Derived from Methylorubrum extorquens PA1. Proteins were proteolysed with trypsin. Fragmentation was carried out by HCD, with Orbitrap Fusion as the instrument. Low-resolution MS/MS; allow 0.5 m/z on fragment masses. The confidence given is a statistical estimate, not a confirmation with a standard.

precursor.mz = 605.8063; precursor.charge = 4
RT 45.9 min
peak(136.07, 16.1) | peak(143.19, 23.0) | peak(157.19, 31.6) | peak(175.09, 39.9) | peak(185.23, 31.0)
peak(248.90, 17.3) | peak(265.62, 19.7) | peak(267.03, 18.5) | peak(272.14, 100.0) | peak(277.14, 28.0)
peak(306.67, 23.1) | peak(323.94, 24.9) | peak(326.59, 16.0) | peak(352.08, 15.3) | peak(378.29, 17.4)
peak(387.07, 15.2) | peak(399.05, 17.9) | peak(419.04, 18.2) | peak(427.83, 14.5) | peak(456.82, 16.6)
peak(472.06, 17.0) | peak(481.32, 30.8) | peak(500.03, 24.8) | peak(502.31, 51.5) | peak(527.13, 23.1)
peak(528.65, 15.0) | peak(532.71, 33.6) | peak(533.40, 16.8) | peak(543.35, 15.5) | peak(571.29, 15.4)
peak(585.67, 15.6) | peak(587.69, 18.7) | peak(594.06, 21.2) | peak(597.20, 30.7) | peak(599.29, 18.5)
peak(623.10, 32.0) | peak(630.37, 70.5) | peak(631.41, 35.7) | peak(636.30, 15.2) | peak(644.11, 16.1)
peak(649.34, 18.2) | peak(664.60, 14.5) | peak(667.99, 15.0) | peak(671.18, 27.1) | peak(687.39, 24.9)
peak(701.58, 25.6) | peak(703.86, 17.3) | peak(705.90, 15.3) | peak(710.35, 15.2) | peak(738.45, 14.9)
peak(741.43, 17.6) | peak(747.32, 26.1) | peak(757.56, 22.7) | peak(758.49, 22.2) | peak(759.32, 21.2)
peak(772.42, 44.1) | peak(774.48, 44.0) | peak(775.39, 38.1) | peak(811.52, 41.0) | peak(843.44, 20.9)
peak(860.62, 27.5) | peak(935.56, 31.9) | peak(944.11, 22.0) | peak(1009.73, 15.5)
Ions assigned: [(175.09, "y1"), (502.31, "y4"), (630.37, "y5"), (687.39, "y6"), (774.48, "y7"), (667.99, "y12 2+"), (185.23, "b2"), (597.20, "b6"), (157.19, "a2"), (631.41, "y5 isotope")]
Matches:
#1 LAAEDPSFRVSTDQESGQTILR - 99%
Modifications: none | Formula: C102H166N30O38 | Error: -0.8 ppm | Share of listed intensity explained: 23% | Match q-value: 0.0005 | Protein match: Elongation factor G (fusA, A9W4P8) | Residues: 430-451 | Precursor neutral mass: 2419.196 Da